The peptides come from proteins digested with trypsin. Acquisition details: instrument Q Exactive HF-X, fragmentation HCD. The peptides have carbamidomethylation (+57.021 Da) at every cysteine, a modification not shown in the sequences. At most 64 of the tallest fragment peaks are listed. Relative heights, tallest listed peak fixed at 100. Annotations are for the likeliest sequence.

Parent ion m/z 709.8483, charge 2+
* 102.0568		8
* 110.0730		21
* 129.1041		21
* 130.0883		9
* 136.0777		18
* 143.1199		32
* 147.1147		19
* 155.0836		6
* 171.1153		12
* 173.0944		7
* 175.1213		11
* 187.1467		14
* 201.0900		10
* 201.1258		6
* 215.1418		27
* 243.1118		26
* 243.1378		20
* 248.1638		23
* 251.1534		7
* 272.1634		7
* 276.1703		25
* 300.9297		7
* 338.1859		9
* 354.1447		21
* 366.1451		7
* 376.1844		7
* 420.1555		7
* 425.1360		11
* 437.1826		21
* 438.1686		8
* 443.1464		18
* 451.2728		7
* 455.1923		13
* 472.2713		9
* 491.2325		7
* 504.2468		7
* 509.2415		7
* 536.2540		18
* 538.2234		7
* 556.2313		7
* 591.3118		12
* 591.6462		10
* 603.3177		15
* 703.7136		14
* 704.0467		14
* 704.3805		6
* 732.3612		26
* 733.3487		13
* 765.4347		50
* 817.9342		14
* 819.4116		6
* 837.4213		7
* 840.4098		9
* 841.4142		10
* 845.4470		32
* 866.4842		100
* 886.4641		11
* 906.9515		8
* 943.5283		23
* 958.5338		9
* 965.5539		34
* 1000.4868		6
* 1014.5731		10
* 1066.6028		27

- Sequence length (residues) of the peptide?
  The peptide has 12 residues.

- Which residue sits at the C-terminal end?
  That is lysine (K).

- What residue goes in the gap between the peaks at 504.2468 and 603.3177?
  Gap: 99.0709 | Match: valine (V) | Residue mass: 99.0684

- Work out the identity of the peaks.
  147.1147 (y1); 376.1844 (y3); 504.2468 (y4); 603.3177 (y5); 732.3612 (y6); 845.4470 (y7); 958.5338 (y8); 129.1041 (y1-H2O); 130.0883 (y1-NH3); 443.1464 (b4-H2O); 556.2313 (b5-H2O); 102.0568 (a1)

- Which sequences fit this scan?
  EDDTLLEVQNDK
Probability: 99%
Other candidates: none in contention

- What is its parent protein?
  Dihydrolipoamide acetyltransferase component of pyruvate dehydrogenase complex (CKN69_11240, A0A7Z8G3R1, Carnobacterium divergens), residues 32 to 43; number of other genes with the same peptide: 2.

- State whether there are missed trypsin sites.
  Zero missed sites.

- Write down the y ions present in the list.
  y1, y3, y4, y5, y6, y7 and y8.